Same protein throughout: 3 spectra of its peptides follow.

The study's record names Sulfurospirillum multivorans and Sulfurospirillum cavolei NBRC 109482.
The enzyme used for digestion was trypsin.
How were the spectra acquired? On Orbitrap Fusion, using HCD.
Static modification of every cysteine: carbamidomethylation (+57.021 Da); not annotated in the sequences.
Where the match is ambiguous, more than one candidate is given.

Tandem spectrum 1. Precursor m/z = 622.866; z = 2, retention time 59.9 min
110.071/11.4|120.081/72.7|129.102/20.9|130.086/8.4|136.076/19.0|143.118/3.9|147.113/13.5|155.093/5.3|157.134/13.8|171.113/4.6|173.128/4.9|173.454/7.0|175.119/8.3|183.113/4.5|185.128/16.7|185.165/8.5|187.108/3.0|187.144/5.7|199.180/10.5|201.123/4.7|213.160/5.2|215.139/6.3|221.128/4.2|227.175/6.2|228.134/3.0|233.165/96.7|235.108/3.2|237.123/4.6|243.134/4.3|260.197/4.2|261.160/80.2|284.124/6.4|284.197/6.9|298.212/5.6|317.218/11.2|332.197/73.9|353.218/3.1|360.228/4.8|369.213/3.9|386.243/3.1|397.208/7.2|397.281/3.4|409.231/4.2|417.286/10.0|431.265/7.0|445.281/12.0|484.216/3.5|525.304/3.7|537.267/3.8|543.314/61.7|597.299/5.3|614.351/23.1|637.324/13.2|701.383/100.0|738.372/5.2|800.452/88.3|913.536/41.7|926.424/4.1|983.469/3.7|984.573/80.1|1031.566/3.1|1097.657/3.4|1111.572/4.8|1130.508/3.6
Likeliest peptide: FLALVSAPEGLK (almost certain, 99%)
Interpreted peaks: immonium F 120.081, y1-H2O 129.102, y1-NH3 130.086, internal GL-CO 143.118, y1 147.113, internal LA-CO 157.134, internal GL 171.113, internal LA 185.128, internal LV-CO 185.165, internal VS 187.108, internal LV 213.160, a2 233.165, y2 260.197, b2 261.160, internal PEG 284.124, internal ALV 284.197, internal LAL 298.212, y3 317.218, b3 332.197, internal PEGL 397.208, internal LALV 397.281, a4 417.286, b4 445.281, y5-H2O 525.304, y5 543.314, y6 614.351, y7 701.383, y8 800.452, y9 913.536, y10 984.573, y11 1097.657
Probably mixed in: LLIETDAPYLTPMPHR, 3+, precursor 623.00. Ions: y1 175.119, b2 227.175, y3 409.231, y5 637.324, y6 738.372, y9 1111.572

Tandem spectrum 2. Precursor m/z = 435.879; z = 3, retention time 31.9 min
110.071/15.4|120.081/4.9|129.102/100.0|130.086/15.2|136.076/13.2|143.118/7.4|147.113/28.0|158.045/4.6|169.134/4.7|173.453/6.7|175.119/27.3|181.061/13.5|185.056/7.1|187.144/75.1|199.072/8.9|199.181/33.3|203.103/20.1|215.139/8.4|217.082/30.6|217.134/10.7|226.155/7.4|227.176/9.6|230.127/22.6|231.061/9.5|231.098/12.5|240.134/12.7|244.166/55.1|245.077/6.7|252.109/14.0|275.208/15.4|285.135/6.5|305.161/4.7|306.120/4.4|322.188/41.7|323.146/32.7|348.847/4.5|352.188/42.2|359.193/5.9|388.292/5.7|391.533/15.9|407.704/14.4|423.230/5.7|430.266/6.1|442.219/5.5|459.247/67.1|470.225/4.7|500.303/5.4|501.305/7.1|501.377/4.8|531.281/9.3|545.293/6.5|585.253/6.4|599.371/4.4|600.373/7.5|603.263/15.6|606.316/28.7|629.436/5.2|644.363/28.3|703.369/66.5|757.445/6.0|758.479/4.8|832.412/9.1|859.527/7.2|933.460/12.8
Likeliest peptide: DEKTEPFHFR (almost certain, 99%)
Interpreted peaks: immonium H 110.071, immonium F 120.081, y1 175.119, a2 217.082, y3++ 230.127, b2 245.077, y2-NH3 305.161, y2 322.188, y5++ 352.188, internal EKT 359.193, y6-H2O++ 407.704, y3-NH3 442.219, y3 459.247, y8++ 531.281, b5-H2O 585.253, b5 603.263, y4 606.316, y5 703.369, y6 832.412, y7 933.460

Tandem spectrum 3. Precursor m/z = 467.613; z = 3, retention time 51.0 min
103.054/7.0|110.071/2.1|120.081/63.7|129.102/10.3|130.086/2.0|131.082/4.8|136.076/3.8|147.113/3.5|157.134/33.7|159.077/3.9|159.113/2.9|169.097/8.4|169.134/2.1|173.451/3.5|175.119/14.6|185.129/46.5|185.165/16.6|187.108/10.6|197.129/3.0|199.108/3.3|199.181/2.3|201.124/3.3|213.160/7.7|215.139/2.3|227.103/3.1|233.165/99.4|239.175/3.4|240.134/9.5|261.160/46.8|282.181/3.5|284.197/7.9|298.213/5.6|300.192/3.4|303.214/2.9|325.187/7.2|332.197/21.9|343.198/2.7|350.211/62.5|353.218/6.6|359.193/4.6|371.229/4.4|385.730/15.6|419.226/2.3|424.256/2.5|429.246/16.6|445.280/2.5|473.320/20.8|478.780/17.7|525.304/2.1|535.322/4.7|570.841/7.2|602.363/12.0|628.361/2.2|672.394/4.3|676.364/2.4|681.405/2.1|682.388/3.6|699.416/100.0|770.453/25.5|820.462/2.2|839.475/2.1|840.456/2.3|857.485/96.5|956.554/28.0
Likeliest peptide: FLALVSAPEGLKR (almost certain, 99%)
Interpreted peaks: immonium F 120.081, internal SA-CO 131.082, internal LA-CO 157.134, internal SA 159.077, internal VS-CO 159.113, internal AP 169.097, y1 175.119, internal LA 185.129, internal LV-CO 185.165, internal VS 187.108, internal PE-CO 199.108, internal LV 213.160, internal PE 227.103, a2 233.165, b2 261.160, internal LVS-H2O 282.181, internal ALV 284.197, internal LAL 298.213, internal LVS 300.192, y2 303.214, b3 332.197, y6++ 350.211, internal ALVS 371.229, y7++ 385.730, y8++ 429.246, b4 445.280, y4 473.320, y9++ 478.780, internal PEGLK 525.304, y10++ 535.322, y11++ 570.841, y5 602.363, y6-H2O 681.405, y6-NH3 682.388, y6 699.416, y7 770.453, y8-H2O 839.475, y8-NH3 840.456, y8 857.485, y9 956.554

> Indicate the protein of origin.
Uracil phosphoribosyltransferase (pyrR, A0AA86ARE6, Sulfurospirillum multivorans).

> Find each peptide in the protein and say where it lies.
DEKTEPFHFR (21-30), FLALVSAPEGLK (156-167), FLALVSAPEGLKR (156-168).

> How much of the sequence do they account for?
A total of 23 of 210 residues (11%).